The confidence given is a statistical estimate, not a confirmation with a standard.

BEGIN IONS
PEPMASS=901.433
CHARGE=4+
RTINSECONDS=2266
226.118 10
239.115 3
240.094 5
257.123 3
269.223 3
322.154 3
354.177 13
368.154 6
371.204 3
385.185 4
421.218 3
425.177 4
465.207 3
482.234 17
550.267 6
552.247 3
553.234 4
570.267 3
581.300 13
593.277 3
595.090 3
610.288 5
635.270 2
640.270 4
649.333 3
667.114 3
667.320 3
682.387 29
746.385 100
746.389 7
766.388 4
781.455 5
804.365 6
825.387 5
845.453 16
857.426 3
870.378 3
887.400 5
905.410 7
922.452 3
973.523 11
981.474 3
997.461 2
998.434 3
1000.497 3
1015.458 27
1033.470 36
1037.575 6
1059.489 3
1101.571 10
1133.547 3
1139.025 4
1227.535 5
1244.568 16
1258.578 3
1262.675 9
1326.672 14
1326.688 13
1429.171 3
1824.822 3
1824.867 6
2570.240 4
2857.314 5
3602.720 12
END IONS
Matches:
* QQQGQSFTQPQQQQSQSFGQPQQQVPVEVM[+15.9949]R (prob. 0.99)
Explained intensity: 76%
Bonds covered: 16 of 30
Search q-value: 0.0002
Residues whose order the peaks leave open: G4-Q5, S6-F7, P10-Q11, Q12-Q20, P21-Q22, M30-R31
Fragment assignments: 226.118 -> int. QP, 239.115 -> b2-H2O+, 240.094 -> b2-NH3+, 257.123 -> b2+, 322.154 -> y2+, 354.177 -> int. QPQ, 368.154 -> b3-NH3+, 385.185 -> b3+, 421.218 -> y3+, 425.177 -> b4-NH3+, 482.234 -> int. QPQQ, 550.267 -> y4+, 552.247 -> b5-H2O+, 553.234 -> b5-NH3+, 570.267 -> b5+, 581.300 -> int. PQQQV, 640.270 -> b6-NH3+, 649.333 -> y5+, 682.387 -> y6-CH4SO+, 746.385 -> y6+, 781.455 -> y7-CH4SO+, 804.365 -> b7+, 845.453 -> y7+, 887.400 -> b8-H2O+, 905.410 -> b8+, 973.523 -> y8+, 1015.458 -> b9-H2O+, 1033.470 -> b9+, 1037.575 -> y9-CH4SO+, 1101.571 -> y9+, 1258.578 -> b11+, 1326.688 -> y11+, 2570.240 -> y22+, 2857.314 -> b25+, 3602.720 -> precursor+

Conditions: Sample details: organism: Hordeum vulgare; strain: Golden Promise; material: embryo; extract: phosphopeptide enrichment (HAMMOC, titania). The peptides come from proteins digested with trypsin. These spectra were measured on TripleTOF 5600.